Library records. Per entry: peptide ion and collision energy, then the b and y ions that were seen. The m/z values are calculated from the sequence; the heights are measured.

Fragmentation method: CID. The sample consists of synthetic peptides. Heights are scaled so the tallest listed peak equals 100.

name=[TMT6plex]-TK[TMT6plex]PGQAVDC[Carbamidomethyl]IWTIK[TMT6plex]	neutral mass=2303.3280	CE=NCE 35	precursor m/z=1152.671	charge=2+
Peak m/z|I|assignment
376.2757|25|y1
489.3598|18|y2
570.8607|5|b7(2+)
590.4075|27|y3
628.3741|20|b8(2+)
688.4758|59|b2
708.3895|16|b9(2+)
764.9315|16|b10(2+)
776.4868|32|y4
842.5500|5|b4
857.9712|11|b11(2+)
889.5709|7|y5
908.4950|14|b12(2+)
970.6086|23|b5
987.5660|20|y13(2+)
1041.6458|16|b6
1049.6016|89|y6
1140.7141|11|b7
1164.6284|11|y7
1255.7411|100|b8
1263.6969|11|y8
1334.7340|11|y9
1415.7717|7|b9
1462.7926|5|y10
1519.8140|5|y11
1528.8557|23|b10
1616.8668|73|y12
1714.9351|23|b11
1815.9828|7|b12
1929.0668|14|b13

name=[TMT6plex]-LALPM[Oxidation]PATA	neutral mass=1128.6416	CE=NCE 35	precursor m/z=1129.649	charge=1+
Peak m/z|I|assignment
343.2543|8|b1
359.1925|6|y4
414.2914|31|b2
527.3754|91|b3
603.2807|38|y6
624.4282|5|b4
716.3647|7|y7
771.4636|45|b5
787.4019|4|y8
939.5535|18|b7
1040.6012|100|b8

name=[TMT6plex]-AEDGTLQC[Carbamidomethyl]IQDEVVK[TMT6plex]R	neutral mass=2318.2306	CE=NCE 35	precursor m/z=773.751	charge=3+
Peak m/z|I|assignment
301.2073|4|b1
316.2263|1|y3(2+)
365.7605|6|y4(2+)
430.2499|30|b2
487.7953|7|y6(2+)
532.3768|2|y2
545.2769|45|b3
551.8245|3|y7(2+)
602.2983|5|b4
608.3666|3|y8(2+)
631.4453|4|y3
688.3819|8|y9(2+)
703.3460|16|b5
730.5137|13|y4
752.4112|100|y10(2+)
808.9532|6|y11(2+)
816.4301|12|b6
859.5563|13|y5
887.9878|84|y13(2+)
944.4886|13|b7
945.5013|20|y14(2+)
974.5832|7|y6
1010.0225|9|y15(2+)
1073.0668|25|b15(2+)
1102.6418|7|y7
1104.5193|7|b8
1215.7258|3|y8
1217.6034|4|b9
1345.6620|2|b10
1375.7565|2|y9
1460.6888|10|b11
1503.8151|1|y10
1589.7314|1|b12